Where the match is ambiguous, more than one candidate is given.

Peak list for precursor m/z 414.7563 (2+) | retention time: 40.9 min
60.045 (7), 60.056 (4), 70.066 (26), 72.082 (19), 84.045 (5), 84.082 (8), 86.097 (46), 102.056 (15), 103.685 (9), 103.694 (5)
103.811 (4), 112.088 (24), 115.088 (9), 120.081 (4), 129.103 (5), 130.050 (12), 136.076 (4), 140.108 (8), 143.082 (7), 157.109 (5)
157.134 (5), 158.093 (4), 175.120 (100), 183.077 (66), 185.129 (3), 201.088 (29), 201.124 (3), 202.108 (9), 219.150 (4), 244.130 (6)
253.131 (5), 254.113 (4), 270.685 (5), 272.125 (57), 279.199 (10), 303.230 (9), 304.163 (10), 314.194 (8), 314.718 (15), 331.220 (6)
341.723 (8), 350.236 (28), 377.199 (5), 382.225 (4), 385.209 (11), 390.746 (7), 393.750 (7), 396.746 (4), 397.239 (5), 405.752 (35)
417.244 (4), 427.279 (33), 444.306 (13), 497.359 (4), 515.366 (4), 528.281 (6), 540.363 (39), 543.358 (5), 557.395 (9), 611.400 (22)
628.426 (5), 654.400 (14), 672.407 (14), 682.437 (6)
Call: [Acetyl]-SAALLRR (confidence 99%)
Formula: C35H65N13O10 | Precursor mass error: +0.4 ppm | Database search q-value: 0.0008 | Observed mass: 827.498 Da | Residues whose order the peaks leave open: none
Explained peaks: y1 (175.120); y2 (331.220); y3 (444.306); y4 (557.395); y4++ (279.199); y5 (628.426); y5++ (314.718); y6++ (350.236); b1 (130.050); b2 (201.088); b3 (272.125); b4 (385.209); b6 (654.400); y1-H2O (157.109); y1-NH3 (158.093); y2-NH3 (314.194); y3-NH3 (427.279); y4-NH3 (540.363); y4-NH3++ (270.685); y5-NH3 (611.400); y6-NH3 (682.437); y6-NH3++ (341.723); b2-H2O (183.077); b3-H2O (254.113); a1 (102.056); a3 (244.130); prec-H2O++ (405.752); int(AA-CO) (115.088); int(AA) (143.082); int(AL-CO) (157.134); int(AL) (185.129); imm. S (60.045); imm. L/I (86.097); imm. R-NH3 (112.088)

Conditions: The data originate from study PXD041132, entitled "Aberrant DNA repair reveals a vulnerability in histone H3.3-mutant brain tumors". Material from Homo sapiens was analysed. Conditions of this sample: strain: U2OS; material: cells (histone gel bands from total extract). Proteolytic enzyme: trypsin. The peptide ions were fragmented by HCD; the mass spectrometer was Q Exactive HF.